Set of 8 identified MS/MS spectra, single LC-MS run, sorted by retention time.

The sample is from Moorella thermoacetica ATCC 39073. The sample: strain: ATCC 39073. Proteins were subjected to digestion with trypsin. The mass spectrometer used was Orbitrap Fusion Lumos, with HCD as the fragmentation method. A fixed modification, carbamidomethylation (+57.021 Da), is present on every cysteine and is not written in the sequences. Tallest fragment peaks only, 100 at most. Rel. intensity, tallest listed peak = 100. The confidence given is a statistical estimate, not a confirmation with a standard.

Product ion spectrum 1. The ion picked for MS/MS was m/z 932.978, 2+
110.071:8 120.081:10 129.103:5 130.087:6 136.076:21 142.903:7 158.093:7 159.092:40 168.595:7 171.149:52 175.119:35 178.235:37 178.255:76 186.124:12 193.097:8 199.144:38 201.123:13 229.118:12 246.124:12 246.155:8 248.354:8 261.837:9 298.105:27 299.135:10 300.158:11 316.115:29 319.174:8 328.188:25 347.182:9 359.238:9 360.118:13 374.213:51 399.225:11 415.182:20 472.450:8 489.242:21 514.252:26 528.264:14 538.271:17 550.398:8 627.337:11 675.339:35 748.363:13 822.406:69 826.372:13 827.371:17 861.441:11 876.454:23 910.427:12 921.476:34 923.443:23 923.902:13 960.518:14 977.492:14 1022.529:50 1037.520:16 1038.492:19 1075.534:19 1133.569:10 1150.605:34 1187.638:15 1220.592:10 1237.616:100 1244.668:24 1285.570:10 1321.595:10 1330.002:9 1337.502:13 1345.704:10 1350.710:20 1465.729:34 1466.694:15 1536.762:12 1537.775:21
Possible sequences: {"VVEADISQTVFSVDQAR selected as M+1": "99%"}
Annotation:
  1237.616 y11
  822.406 y7
  171.149 a2
  374.213 y3
  1022.529 y9
  199.144 b2
  675.339 y6
  175.119 y1
  1465.729 y13
  1150.605 y10
  921.476 y8
  316.115 int EAD
  298.105 int EAD-H2O
  514.252 b5
  328.188 b3
  1537.775 y14 13C
  489.242 y4
  415.182 int VEAD
  1350.710 y12
  201.123 int IS
  1536.762 y14
  229.118 int VE
  300.158 int VEA
  627.337 b6
  399.225 b4
  1220.592 y11-NH3
  120.081 immonium F
  1133.569 y10-NH3
  246.155 y2
  158.093 y1-NH3

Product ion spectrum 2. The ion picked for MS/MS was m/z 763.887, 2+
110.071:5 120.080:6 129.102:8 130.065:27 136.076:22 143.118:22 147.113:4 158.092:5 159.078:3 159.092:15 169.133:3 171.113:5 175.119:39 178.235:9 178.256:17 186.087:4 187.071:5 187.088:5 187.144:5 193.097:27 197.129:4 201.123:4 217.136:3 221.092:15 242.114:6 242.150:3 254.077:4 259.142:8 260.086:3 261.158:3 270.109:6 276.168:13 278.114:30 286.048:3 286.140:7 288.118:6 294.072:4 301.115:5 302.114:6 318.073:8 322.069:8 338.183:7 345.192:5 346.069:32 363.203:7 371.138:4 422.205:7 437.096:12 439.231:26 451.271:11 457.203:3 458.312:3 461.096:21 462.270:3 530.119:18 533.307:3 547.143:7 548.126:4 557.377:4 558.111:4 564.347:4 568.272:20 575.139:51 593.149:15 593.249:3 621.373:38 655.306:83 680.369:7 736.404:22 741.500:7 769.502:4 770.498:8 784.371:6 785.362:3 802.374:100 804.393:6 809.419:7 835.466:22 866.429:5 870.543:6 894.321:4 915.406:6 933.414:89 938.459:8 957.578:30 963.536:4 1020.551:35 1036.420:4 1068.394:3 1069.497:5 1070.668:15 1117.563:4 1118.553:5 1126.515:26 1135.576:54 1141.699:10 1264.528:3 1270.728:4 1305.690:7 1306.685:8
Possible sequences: {"GYGIDGQVDGILYR selected as M+1": "99%"}
Annotation:
  1135.576 y10
  175.119 y1
  621.373 y5
  1020.551 y9
  278.114 b3
  193.097 a2
  835.466 y7
  736.404 y6
  136.076 immonium Y
  221.092 b2
  451.271 y3
  1306.685 y12 13C
  1305.690 y12
  338.183 y2
  286.140 int GID
  1118.553 y10-NH3
  158.092 y1-NH3
  301.115 int DGQ
  963.536 y8
  1117.563 y10-H2O
  564.347 y4

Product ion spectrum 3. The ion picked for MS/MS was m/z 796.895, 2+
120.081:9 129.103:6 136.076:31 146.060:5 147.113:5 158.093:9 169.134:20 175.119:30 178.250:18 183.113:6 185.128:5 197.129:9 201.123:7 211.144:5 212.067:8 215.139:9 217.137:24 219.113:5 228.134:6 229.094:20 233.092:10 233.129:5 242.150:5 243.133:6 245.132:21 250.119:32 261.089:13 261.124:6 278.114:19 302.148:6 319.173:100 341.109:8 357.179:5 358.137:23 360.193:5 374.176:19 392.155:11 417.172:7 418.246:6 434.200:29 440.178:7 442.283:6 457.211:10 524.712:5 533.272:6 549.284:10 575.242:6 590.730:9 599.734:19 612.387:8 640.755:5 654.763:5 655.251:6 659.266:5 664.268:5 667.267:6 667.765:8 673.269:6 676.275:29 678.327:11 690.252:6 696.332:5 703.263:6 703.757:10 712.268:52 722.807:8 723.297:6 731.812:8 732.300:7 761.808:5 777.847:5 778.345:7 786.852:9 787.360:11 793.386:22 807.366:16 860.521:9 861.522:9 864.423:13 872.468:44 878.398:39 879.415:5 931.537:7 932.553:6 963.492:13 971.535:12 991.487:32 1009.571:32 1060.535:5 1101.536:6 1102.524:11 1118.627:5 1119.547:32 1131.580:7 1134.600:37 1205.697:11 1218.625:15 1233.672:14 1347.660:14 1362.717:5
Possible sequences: {"LMEVQLAEEMGVSR selected as M+1": "95%"}
Annotation:
  878.398 y8
  991.487 y9
  1119.547 y10
  175.119 y1
  217.137 a2
  245.132 b2
  374.176 b3
  807.366 y7
  1218.625 y11
  1347.660 y12
  678.327 y6
  1102.524 y10-NH3
  549.284 y5
  158.093 y1-NH3
  1101.536 y10-H2O
  418.246 y4
  357.179 int EVQ

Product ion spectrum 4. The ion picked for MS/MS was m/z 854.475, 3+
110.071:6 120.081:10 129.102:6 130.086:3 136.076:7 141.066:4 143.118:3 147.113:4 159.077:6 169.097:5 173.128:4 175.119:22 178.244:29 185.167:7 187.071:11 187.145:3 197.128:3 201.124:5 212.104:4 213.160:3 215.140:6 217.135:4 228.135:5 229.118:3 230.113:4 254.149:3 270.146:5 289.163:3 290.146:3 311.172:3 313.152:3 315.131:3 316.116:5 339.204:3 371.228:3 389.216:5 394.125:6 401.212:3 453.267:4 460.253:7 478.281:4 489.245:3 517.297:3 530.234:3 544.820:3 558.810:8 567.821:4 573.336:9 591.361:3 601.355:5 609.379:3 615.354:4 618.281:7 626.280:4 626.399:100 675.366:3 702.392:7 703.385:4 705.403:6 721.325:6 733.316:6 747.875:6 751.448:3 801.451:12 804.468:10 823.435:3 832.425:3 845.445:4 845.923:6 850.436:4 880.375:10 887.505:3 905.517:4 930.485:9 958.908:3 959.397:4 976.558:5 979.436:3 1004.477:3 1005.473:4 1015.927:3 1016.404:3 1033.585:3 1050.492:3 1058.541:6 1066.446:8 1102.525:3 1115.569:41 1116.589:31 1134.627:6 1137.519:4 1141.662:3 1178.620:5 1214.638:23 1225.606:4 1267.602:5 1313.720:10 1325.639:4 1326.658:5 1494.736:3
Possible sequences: {"IVHQINVTAGTLVVGQEVEIAVDR selected as M+1": "99%"}
Annotation:
  1115.569 y10
  1214.638 y11
  175.119 y1
  801.451 y7
  1313.720 y12
  804.468 b7
  930.485 y8
  573.336 y5
  558.810 b11-H2O++
  185.167 a2
  702.392 y6
  460.253 y4
  1058.541 y9
  110.071 immonium H
  1134.627 b11
  705.403 b6
  389.216 y3
  976.558 b9
  905.517 b8
  478.281 b4
  567.821 b11++
  230.113 int TAG
  453.267 b8++
  212.104 int TAG-H2O
  615.354 b12-H2O++
  315.131 int GQE
  213.160 b2
  1033.585 b10
  591.361 b5
  290.146 y2
  517.297 b10++
  887.505 b8-H2O
  371.228 int GTLV

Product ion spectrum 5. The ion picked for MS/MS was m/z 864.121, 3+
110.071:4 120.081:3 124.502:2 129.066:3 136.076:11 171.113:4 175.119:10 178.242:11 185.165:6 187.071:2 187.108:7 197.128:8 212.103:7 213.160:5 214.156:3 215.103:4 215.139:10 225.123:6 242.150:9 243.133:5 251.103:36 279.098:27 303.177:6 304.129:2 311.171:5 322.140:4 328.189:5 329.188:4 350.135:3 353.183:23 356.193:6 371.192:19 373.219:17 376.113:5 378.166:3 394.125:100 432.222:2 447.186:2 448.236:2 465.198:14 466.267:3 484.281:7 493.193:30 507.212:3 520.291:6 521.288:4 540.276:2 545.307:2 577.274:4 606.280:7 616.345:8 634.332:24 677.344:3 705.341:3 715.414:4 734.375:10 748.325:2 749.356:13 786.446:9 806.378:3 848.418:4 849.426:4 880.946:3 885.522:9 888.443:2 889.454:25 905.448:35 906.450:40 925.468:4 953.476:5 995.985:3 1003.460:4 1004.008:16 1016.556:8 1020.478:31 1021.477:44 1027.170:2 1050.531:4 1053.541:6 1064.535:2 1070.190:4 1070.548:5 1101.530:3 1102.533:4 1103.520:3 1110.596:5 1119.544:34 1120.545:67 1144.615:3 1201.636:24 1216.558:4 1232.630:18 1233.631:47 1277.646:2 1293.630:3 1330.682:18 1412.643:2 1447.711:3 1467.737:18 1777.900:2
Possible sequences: {"ELQLVTGAPNVHEGQMVAVALEGAR selected as M+1": "99%"}
Annotation:
  889.454 y17++
  1201.636 y12
  353.183 b3-H2O
  371.192 b3
  1467.737 y14
  1330.682 y13
  1004.008 y20++
  734.375 y14++
  175.119 y1
  215.139 a2
  786.446 y8
  242.150 int AVA
  885.522 y9
  616.345 y6
  1016.556 y10
  484.281 b4
  303.177 y3
  1053.541 y21++
  225.123 b2-H2O
  311.171 int PNV
  953.476 y19++
  243.133 b2
  715.414 y7
  577.274 int PNVHE
  110.071 immonium H
  466.267 b4-H2O
  1144.615 y11
  880.946 y17-NH3++
  1777.900 y17
  432.222 y4
  545.307 y5

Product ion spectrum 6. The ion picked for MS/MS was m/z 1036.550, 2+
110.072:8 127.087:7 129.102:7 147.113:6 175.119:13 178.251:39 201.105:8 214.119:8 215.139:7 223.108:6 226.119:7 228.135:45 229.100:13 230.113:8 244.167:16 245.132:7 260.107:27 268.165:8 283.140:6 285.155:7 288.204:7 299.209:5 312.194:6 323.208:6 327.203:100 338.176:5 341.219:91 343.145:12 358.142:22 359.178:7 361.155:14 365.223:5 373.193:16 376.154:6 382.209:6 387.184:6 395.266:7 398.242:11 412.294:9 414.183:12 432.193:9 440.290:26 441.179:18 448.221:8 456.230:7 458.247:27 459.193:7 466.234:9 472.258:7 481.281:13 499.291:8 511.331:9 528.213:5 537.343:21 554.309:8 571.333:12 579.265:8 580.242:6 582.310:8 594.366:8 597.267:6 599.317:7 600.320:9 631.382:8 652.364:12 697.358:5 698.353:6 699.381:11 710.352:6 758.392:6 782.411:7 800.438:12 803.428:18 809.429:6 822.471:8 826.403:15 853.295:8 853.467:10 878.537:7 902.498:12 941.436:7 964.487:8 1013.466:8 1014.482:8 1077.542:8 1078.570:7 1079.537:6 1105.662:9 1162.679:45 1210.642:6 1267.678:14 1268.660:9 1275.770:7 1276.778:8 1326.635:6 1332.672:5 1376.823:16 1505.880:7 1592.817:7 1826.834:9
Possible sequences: {"SYSPMETIGGGIIIDPVPPK selected as M+1": "99%"}
Annotation:
  341.219 y3
  1162.679 y12
  228.135 int IGG
  440.290 y4
  358.142 int PME
  537.343 y5
  1376.823 y14
  244.167 y2
  652.364 y6
  902.498 y18-NH3++
  1105.662 y11
  1276.778 y13 13C
  878.537 y8
  1505.880 y15
  459.193 int PMET
  129.102 y1-H2O
  285.155 int IGGG
  1275.770 y13
  223.108 a2
  323.208 y3-H2O
  147.113 y1

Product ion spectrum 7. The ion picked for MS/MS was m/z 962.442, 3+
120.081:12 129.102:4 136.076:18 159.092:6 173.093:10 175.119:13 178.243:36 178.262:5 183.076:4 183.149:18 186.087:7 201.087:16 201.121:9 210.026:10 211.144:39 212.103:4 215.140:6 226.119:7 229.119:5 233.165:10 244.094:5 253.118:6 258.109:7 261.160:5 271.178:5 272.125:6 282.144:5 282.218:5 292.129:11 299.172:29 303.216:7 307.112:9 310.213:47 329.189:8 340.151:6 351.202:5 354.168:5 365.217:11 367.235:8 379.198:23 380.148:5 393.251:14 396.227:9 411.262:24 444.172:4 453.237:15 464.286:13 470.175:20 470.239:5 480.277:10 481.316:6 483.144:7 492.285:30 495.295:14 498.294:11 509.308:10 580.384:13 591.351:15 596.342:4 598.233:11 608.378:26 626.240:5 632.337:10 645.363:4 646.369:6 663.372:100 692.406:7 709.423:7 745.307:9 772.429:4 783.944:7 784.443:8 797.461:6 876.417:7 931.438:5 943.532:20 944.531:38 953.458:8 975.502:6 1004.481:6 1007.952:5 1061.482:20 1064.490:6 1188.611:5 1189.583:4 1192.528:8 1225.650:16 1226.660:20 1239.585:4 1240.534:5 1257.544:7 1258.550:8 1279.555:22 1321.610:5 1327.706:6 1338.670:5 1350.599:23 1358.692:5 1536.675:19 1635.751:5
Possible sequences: {"EAAEGADILYTDVWASMGQEDEAEKR selected as M+1": "99%"}
Annotation:
  1350.599 y12
  1279.555 y11
  1061.482 y9
  1536.675 y13
  136.076 immonium Y
  201.087 b2
  175.119 y1
  632.337 y5
  173.093 a2
  1192.528 y10
  303.216 y2
  876.417 y7
  159.092 immonium W
  1064.490 y18++
  272.125 b3
  1007.952 y17++
  1635.751 y14
  626.240 b7-H2O
  183.076 b2-H2O

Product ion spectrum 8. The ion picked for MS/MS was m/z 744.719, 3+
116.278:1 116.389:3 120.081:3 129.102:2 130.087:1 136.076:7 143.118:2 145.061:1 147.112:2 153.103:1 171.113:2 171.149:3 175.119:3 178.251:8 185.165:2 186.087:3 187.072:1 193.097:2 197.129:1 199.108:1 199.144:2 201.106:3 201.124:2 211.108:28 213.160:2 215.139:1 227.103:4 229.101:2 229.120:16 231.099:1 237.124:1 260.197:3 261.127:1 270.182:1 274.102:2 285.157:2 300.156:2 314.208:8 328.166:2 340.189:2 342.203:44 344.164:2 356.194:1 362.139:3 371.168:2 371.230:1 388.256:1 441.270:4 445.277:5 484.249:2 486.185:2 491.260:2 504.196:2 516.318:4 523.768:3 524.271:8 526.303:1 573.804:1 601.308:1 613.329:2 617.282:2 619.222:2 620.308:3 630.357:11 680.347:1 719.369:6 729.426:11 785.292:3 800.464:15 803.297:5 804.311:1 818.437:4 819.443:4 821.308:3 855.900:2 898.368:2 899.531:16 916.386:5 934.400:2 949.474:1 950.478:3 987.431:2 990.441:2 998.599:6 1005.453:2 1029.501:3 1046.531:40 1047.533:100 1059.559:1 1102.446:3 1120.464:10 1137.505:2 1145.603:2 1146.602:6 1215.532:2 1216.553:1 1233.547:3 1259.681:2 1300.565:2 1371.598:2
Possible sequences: {"SGETEDTTIADIVVAVNAGQIK selected as M+1": "99%"}
Annotation:
  899.531 y9
  800.464 y8
  729.426 y7
  630.357 y6
  1120.464 b11
  998.599 y10
  445.277 y4
  916.386 b9-H2O
  516.318 y5
  1102.446 b11-H2O
  1233.547 b12
  260.197 y2
  821.308 b8
  147.112 y1
  371.168 int NAGQ
  934.400 b9
  274.102 b3
  129.102 y1-H2O
  300.156 int IAD
  486.185 b5-H2O
  504.196 b5
  619.222 b6
  285.157 int AVN
  613.329 y6-NH3
  1215.532 b12-H2O
  987.431 b10-H2O
  371.230 y3-NH3
  356.194 int AVNA
  145.061 b2
  270.182 int VVA
  130.087 y1-NH3
  388.256 y3